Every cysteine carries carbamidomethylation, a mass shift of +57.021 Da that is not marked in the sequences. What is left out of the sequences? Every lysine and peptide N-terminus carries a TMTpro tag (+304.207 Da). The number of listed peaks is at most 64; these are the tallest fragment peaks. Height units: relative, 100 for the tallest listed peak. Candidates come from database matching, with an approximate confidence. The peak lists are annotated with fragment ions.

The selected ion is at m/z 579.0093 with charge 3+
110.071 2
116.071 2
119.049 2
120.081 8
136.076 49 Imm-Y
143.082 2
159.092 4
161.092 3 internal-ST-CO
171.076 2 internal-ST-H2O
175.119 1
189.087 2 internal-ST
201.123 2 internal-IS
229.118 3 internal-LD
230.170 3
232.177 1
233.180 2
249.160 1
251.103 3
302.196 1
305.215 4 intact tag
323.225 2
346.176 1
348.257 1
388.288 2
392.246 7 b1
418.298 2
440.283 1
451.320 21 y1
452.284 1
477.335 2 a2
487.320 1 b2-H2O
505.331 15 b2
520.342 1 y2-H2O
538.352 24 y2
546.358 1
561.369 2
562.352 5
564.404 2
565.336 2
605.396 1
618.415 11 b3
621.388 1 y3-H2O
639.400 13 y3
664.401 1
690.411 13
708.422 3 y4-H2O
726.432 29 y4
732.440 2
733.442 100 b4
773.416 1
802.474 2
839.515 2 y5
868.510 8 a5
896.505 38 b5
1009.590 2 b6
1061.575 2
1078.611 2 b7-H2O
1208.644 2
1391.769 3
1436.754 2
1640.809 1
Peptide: SILDYISTSK 99%
Calculated mass: 1734.0060 Da | Bonds covered: 9 of 9 | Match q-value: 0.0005 | Protein match: COP9 signalosome complex subunit 2 (Cops2, P61203) | Precursor neutral mass: 1734.006 Da | Residues the ladder does not order: none

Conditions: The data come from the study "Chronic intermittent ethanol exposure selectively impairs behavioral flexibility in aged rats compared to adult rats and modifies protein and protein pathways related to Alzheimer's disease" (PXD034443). Sampled organism(s): Rattus norvegicus. Experimental condition: material: hippocampus; time: aged (70 weeks old at start); tmt mix: ethanol gavage and water gavage rats; fraction: 5. Digestion protease: trypsin. Which instrument? Q Exactive HF.